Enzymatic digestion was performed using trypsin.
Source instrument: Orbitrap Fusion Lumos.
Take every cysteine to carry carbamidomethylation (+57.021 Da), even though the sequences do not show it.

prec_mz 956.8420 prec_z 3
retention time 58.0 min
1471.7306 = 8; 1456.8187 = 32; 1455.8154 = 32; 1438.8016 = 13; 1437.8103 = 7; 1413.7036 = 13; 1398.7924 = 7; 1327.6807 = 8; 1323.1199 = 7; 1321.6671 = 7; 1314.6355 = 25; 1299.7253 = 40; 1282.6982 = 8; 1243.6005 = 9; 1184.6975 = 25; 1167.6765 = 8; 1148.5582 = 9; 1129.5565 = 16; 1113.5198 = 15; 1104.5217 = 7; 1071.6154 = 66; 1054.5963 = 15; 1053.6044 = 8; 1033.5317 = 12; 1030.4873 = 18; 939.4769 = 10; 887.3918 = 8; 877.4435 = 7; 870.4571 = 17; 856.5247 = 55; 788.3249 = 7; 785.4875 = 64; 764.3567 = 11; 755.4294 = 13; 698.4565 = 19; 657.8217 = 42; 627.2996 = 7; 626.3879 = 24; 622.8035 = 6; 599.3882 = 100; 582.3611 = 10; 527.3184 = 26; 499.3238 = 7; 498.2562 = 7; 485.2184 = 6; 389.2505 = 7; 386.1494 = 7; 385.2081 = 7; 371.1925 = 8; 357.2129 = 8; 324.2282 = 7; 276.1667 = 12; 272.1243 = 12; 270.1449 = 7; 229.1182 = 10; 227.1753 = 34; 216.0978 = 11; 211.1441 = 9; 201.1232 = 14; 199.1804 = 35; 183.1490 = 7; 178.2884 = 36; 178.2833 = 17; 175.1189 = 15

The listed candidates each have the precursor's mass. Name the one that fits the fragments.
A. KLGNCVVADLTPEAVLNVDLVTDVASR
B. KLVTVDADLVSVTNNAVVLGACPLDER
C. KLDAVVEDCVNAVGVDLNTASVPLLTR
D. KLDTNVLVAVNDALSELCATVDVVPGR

Answer: C (KLDAVVEDCVNAVGVDLNTASVPLLTR). Matching the b and y ions to the spectrum gives 1 for A, 6 for B, 23 for C and 5 for D.

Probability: 99%
What each peak is:
175.1189 → y1
183.1490 → PL-CO internal
199.1804 → LL-CO internal
201.1232 → LD-CO internal
211.1441 → PL internal
216.0978 → NT internal
227.1753 → LL internal
229.1182 → LD internal
272.1243 → GVD internal
276.1667 → y2
324.2282 → PLL internal
357.2129 → b3
371.1925 → VGVD internal
385.2081 → DAVV internal
389.2505 → y3
499.3238 → a5
527.3184 → b5
582.3611 → y5-NH3
599.3882 → y5
626.3879 → b6
657.8217 → b12²⁺
698.4565 → y6
755.4294 → b7
785.4875 → y7
856.5247 → y8
870.4571 → b8
1030.4873 → b9
1053.6044 → y10-H2O
1054.5963 → y10-NH3
1071.6154 → y10
1129.5565 → b10
1167.6765 → y11-NH3
1184.6975 → y11
1243.6005 → b11
1282.6982 → y12-NH3
1299.7253 → y12
1314.6355 → b12
1398.7924 → y13
1413.7036 → b13
1437.8103 → y14-H2O
1438.8016 → y14-NH3
1455.8154 → y14
1456.8187 → y14 13C